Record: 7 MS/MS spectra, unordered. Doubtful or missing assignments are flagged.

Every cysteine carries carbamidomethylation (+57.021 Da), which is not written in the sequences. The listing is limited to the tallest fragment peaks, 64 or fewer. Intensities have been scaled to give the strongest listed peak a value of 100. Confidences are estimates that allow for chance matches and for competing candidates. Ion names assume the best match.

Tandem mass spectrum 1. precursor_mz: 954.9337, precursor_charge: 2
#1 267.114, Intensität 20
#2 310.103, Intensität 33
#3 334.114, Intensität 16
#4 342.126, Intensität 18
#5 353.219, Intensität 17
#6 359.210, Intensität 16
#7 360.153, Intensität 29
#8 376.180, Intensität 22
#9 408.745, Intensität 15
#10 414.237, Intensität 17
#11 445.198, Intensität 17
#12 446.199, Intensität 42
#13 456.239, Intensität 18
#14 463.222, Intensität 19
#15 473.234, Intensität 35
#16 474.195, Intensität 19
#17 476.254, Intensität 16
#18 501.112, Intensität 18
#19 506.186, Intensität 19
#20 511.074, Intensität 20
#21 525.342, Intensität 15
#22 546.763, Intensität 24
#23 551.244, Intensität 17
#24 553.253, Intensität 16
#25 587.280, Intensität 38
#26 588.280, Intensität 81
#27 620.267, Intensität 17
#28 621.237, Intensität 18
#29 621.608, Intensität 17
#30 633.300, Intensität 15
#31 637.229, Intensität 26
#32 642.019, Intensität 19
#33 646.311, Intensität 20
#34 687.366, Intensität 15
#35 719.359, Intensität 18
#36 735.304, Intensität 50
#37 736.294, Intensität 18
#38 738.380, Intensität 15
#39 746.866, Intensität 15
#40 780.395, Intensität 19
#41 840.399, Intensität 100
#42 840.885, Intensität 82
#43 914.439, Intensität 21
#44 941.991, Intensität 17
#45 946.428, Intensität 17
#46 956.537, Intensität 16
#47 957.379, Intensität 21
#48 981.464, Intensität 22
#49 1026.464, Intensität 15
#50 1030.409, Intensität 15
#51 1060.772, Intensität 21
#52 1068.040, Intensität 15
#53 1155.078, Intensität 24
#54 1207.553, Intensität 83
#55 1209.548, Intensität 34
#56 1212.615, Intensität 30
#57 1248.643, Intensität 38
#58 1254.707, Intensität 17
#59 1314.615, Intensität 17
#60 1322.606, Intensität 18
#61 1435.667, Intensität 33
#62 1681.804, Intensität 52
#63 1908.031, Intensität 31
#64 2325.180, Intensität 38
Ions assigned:
588.280,y4+
687.366,y5+ +V
981.464,y7+ +YM
1207.553,y9+ +PE
1435.667,y11+ +ID
840.399,y13++ +PF
474.195,b4+
587.280,b5+ +I
310.103,b3-NH3+
946.428,prec-NH3++
360.153,internal-DPF
Proposed peptides:
1. NDPFIDPEYMVYMFK (prob. 0.99)
Cleavages seen: 7 of 14; Protein match: Glyceraldehyde-3-phosphate dehydrogenase, testis-specific (Gapdhs, Q64467); Neutral mass: 1907.853 Da; Residues whose order the peaks leave open: N1-D2, P3-F4, P7-E8, Y9-M10, Y12-K15

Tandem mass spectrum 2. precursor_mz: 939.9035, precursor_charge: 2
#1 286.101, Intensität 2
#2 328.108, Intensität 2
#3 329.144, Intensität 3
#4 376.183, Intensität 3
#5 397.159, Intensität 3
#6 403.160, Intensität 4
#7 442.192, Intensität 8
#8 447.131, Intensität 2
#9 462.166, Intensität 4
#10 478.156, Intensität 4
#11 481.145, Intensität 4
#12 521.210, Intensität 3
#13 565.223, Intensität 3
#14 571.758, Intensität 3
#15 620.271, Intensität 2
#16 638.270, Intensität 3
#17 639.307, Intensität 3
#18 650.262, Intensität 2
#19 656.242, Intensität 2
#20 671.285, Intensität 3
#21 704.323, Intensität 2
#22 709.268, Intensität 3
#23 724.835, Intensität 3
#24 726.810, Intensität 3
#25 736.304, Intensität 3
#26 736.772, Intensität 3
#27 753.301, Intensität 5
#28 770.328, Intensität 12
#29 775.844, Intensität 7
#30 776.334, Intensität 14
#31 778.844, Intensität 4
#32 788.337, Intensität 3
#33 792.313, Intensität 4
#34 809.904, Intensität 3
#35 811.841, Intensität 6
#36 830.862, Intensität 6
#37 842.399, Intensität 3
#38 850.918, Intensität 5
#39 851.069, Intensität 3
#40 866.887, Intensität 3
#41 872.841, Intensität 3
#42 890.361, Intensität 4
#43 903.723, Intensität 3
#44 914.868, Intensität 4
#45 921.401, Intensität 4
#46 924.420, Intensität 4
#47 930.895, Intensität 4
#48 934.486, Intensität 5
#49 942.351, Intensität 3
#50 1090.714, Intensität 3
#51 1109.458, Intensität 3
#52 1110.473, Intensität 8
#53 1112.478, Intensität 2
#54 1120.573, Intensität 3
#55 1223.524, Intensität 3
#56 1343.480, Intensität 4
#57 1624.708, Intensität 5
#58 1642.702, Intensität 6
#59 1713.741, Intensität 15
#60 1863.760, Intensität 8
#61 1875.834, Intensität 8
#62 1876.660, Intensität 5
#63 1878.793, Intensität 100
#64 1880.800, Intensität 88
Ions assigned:
328.108,y3+ +SAE[Cation:Na]
1109.458,y11+
1223.524,y12+ +N
329.144,b4+
770.328,b8+
638.270,b7-H2O+
753.301,b8-NH3+
921.401,b10-NH3+
930.895,prec-H2O++
1878.793,prec+
Proposed peptides:
1. AGEAPTENPAPATEQSSAE plus a sodium ion in place of a proton (+21.982 Da), site not determined (prob. 0.40)
Neutral mass: 1877.792 Da

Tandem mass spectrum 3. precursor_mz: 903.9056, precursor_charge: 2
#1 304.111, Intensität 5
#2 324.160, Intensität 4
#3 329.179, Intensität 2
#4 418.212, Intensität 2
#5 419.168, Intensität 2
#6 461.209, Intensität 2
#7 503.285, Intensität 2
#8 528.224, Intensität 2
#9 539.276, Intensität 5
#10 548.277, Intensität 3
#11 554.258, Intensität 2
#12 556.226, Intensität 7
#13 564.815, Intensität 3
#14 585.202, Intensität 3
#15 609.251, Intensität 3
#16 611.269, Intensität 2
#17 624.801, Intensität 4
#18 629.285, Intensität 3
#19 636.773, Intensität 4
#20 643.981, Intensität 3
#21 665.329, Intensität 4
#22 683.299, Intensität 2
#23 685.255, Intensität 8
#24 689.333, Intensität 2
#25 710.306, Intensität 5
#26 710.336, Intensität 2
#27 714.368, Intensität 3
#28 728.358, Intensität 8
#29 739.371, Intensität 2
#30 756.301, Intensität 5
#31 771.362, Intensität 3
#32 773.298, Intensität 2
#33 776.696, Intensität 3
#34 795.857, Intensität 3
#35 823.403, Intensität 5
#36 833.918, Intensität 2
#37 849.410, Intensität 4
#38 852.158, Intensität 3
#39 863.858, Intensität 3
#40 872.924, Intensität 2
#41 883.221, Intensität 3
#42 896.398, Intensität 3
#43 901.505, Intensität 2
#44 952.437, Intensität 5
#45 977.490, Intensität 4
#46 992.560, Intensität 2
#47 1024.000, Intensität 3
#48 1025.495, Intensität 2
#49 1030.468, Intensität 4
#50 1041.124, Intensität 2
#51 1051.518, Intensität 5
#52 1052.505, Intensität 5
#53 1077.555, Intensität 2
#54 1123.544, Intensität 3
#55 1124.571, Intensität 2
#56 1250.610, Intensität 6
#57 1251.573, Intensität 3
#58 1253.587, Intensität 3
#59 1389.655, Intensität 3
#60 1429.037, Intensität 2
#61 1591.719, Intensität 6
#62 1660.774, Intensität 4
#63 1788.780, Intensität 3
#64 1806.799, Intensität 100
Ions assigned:
710.306,y6+
823.403,y7+ +L
952.437,y8+ +E
1051.518,y9+ +V
1251.573,y11+ +EA
795.857,y14++ +MAH
419.168,b4+
556.226,b5+ +H
685.255,b6+ +E
756.301,b7+ +A
528.224,a5+
1806.799,prec+
Proposed peptides:
1. SEMAHEAVELTSSEMR (prob. 0.99)
Cleavages seen: 8 of 15; Neutral mass: 1805.797 Da; Residues whose order the peaks leave open: S1-E2, M3-A4, T11-R16

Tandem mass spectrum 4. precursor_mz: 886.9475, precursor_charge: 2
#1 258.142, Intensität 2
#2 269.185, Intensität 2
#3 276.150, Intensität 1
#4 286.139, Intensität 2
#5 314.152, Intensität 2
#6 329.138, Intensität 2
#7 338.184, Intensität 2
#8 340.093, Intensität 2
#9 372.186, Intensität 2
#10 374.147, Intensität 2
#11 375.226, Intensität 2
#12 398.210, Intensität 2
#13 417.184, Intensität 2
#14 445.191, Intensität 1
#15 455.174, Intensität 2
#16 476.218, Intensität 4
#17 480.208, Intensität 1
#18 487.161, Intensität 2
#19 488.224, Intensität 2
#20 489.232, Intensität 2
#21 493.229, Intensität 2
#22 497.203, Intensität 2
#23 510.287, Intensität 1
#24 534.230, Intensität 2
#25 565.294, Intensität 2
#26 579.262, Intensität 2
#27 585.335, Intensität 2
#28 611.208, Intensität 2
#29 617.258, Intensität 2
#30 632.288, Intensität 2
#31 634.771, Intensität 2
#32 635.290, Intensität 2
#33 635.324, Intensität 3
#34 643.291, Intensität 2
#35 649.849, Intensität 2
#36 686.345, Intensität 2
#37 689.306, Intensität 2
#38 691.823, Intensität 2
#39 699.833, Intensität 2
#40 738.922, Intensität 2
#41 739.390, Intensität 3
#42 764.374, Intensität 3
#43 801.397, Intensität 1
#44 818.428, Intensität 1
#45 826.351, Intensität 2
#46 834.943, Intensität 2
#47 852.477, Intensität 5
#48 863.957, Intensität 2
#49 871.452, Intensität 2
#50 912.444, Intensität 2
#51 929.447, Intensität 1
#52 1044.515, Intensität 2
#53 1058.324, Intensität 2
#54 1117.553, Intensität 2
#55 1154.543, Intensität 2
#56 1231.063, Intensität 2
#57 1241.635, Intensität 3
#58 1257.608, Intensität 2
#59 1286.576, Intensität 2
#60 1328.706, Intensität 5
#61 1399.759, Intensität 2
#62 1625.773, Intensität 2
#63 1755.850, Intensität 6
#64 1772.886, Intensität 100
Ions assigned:
510.287,y4+
739.390,y6+ +TQ
852.477,y7+ +L
1328.706,y11+
1399.759,y12+ +A
374.147,b3+ +MNQ
445.191,b4+ +A
1117.553,b10-H2O+
1772.886,prec+
Proposed peptides:
1. MNQAAELYLTQIVEK with a sodium ion in place of a proton (+21.982 Da); the site is not settled (prob. 0.40)
Neutral mass: 1771.880 Da

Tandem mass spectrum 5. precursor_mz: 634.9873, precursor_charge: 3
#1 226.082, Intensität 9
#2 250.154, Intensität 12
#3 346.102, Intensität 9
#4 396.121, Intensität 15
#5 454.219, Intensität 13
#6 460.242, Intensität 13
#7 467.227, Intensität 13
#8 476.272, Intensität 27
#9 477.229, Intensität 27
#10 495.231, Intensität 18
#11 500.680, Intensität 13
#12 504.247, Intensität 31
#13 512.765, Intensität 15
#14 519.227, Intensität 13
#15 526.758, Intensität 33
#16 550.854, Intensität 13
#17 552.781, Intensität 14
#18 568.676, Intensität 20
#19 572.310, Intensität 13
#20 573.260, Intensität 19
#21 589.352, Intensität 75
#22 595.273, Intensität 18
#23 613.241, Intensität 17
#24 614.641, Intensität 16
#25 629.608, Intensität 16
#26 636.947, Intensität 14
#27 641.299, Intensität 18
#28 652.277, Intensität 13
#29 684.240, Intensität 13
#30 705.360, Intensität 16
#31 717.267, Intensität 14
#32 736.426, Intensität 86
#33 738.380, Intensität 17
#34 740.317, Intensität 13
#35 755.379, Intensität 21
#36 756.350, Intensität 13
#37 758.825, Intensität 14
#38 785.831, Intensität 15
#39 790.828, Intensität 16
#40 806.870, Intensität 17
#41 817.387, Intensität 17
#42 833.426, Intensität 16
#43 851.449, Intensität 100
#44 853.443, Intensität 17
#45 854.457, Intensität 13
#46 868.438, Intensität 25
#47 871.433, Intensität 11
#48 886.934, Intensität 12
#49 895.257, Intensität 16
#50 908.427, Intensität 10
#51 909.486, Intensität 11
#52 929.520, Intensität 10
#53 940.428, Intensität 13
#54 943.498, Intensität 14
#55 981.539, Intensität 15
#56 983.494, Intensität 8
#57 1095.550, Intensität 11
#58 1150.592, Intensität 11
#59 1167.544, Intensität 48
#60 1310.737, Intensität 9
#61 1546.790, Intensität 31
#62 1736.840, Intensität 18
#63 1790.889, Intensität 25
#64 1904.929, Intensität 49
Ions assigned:
476.272,y4+
589.352,y5+ +L
736.426,y6+ +F
851.449,y7+ +D
705.360,y12++
1546.790,y13+ +H
641.299,b5+
868.438,b7+ +LN
526.758,b9++ +T[Dehydrated]T
1167.544,b10+ +D
833.426,y7-H2O+
886.934,y15-NH3++
467.227,b8-H2O++
Proposed peptides:
1. LNEHFLNT[Dehydrated]TDFLDTIK (prob. 0.45)
2. LNEHFLNTT[Dehydrated]DFLDTIK (prob. 0.45)
The fragments leave the site open.
Protein match: Isocitrate dehydrogenase [NADP], mitochondrial (Idh2, P54071); Neutral mass: 1901.940 Da

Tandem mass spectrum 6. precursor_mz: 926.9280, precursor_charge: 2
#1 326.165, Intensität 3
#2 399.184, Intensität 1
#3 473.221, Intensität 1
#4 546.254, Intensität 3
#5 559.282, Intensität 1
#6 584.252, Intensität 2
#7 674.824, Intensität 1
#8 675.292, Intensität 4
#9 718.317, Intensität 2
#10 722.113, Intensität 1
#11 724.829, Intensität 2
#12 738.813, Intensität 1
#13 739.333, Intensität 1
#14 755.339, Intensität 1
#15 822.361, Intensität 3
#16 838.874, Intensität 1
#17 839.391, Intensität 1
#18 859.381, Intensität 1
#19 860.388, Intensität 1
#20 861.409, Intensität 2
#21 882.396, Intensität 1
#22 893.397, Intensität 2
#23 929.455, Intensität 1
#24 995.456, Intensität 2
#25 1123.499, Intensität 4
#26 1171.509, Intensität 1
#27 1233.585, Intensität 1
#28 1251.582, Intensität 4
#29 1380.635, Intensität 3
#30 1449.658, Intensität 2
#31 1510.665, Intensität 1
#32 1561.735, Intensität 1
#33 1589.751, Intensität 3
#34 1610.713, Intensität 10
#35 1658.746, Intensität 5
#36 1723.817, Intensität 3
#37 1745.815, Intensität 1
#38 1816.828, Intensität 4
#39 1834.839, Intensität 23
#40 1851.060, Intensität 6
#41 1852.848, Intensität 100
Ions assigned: -
Proposed peptides: unidentified
Neutral mass: 1851.841 Da

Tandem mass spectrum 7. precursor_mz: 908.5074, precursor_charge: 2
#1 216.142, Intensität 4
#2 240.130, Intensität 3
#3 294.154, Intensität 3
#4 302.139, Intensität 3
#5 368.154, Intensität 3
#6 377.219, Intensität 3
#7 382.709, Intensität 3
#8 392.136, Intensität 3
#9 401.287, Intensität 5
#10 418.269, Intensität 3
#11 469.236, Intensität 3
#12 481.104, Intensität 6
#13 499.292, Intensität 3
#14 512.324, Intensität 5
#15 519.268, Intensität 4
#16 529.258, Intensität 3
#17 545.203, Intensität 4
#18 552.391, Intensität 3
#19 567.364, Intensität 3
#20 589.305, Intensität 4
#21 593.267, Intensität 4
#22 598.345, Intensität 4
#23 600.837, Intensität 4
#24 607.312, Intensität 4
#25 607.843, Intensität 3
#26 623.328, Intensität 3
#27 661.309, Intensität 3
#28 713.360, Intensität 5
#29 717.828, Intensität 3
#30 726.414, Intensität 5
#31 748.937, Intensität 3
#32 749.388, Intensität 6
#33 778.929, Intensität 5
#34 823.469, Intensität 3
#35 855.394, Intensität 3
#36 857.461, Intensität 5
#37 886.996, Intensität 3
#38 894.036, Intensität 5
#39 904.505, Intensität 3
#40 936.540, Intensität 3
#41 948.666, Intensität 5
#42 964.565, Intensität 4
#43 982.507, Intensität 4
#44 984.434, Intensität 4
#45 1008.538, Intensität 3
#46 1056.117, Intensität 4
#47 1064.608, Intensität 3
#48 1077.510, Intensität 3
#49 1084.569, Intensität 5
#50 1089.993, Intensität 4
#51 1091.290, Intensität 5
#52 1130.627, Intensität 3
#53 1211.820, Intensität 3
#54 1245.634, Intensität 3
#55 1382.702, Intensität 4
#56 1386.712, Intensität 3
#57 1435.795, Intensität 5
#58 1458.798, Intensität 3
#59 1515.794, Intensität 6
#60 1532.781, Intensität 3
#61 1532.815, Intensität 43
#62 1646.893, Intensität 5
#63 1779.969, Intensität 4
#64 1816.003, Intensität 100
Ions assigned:
1532.815,y13+
823.469,y14++ +L
661.309,b6+
1515.794,y13-NH3+
1816.003,prec+
Proposed peptides:
1. GLLPEELTPLILETQK, carrying a sodium ion in place of a proton (+21.982 Da) at an undetermined site (prob. 0.20)
2. GTLRAEQTARLTTALGR at M+1 (prob. 0.05)
Another sequence also explains some of the peaks.
Neutral mass: 1815.000 Da

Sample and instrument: Organism of origin: Mus musculus. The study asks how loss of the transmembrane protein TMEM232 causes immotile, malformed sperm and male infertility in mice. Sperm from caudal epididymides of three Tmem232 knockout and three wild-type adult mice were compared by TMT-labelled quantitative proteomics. Proteins were proteolysed with trypsin. Mass spectrometer used: timsTOF Pro. The peak lists were processed by MaxQuant, which moves fragments of known charge to their 1+ m/z.